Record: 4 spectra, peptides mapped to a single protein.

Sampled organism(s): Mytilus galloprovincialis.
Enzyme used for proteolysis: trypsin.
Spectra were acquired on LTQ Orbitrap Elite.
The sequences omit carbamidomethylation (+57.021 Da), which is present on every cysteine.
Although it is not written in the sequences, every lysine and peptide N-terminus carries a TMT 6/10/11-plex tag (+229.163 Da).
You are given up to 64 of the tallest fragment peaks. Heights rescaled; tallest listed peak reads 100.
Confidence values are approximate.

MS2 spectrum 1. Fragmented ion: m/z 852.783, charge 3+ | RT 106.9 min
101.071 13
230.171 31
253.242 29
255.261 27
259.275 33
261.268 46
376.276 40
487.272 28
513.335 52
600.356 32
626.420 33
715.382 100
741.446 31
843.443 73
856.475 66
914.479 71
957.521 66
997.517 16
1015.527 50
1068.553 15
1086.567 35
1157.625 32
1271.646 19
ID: EQLDQATAANQSLTN[+0.9840]DIHK, 99%
Fragment annotation:
101.071,Imm-Q
230.171,whole tag
376.276,y1
487.272,b2
513.335,y2
600.356,b3
626.420,y3
715.382,b4
741.446,y4
843.443,b5
856.475,y5
914.479,b6
957.521,y6
997.517,b7-H2O
1015.527,b7
1068.553,b8-H2O
1086.567,b8
1271.646,b10

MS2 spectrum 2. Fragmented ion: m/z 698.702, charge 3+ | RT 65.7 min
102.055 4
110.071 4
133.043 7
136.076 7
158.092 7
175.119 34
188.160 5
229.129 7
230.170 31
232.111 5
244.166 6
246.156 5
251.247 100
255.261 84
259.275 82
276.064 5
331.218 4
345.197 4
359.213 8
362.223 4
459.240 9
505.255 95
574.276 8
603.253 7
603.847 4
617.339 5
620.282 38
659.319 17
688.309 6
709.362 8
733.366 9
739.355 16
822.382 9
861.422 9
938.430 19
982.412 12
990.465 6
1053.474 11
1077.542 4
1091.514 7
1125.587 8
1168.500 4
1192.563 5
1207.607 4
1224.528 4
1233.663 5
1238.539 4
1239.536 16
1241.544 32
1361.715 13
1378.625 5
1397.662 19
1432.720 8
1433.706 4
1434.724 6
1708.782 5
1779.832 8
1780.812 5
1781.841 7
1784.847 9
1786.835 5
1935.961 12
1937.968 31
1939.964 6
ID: EKGETTEQLN[+0.9840]CVAR, 99%
Fragment annotation:
102.055,Imm-E
133.043,Imm-C(cam)
158.092,y1-NH3
175.119,y1
229.129,y2-NH3
230.170,whole tag
246.156,y2
331.218,a1
359.213,b1
505.255,y4
603.253,y5-NH3
617.339,b7++
620.282,y5
733.366,y6
861.422,y7
990.465,y8
1091.514,y9
1192.563,y10
1233.663,b7
1378.625,y12

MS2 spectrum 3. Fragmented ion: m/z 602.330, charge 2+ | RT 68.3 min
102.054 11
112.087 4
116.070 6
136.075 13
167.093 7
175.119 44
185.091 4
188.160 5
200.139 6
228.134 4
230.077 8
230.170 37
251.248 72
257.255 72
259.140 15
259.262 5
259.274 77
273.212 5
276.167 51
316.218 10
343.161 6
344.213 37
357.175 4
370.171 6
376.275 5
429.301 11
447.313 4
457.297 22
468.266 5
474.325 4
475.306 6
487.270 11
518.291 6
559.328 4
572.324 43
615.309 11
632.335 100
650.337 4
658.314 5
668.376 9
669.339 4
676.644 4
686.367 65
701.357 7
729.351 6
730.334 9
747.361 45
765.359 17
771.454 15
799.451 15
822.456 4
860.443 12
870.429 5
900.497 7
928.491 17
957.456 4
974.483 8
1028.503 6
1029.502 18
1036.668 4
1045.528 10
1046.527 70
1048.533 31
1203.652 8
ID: NIN[+0.9840]NLETR, 99%
Fragment annotation:
102.054,Imm-E
112.087,Imm-R-NH3
175.119,y1
200.139,int. NL-CO
228.134,int. NL
230.077,int. N[+0.9840]N
230.170,whole tag
259.140,y2-NH3
276.167,y2
316.218,a1
343.161,int. IN[+0.9840]N
344.213,b1
357.175,int. NLE
429.301,a2
457.297,b2
518.291,y4
572.324,b3
615.309,y5-NH3
632.335,y5
669.339,b4-NH3
686.367,b4
729.351,y6-H2O
730.334,y6-NH3
747.361,y6
771.454,a5
799.451,b5
860.443,y7
900.497,a6
928.491,b6
1203.652,precursor

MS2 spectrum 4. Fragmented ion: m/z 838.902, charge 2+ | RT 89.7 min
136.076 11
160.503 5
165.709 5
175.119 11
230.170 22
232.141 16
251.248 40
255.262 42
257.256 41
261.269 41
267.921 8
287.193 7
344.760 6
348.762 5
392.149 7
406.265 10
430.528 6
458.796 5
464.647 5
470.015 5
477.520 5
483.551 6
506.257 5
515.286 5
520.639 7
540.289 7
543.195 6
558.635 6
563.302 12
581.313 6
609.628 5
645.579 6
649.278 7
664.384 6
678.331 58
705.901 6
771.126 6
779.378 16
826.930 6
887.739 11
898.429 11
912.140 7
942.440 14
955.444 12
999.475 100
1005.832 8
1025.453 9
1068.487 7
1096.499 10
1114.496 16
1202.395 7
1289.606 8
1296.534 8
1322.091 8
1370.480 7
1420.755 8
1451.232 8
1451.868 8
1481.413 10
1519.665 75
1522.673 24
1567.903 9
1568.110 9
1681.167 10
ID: GFEN[+0.9840]TYATTTEGR, 99%
Fragment annotation:
136.076,Imm-Y
175.119,y1
230.170,whole tag
232.141,y2
287.193,b1
392.149,int. FEN[+0.9840]
406.265,a2
563.302,b3
678.331,b4
779.378,b5
898.429,y8
942.440,b6
999.475,y9
1114.496,y10

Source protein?
Rootletin (MGAL_10B030738, A0A8B6DTX0).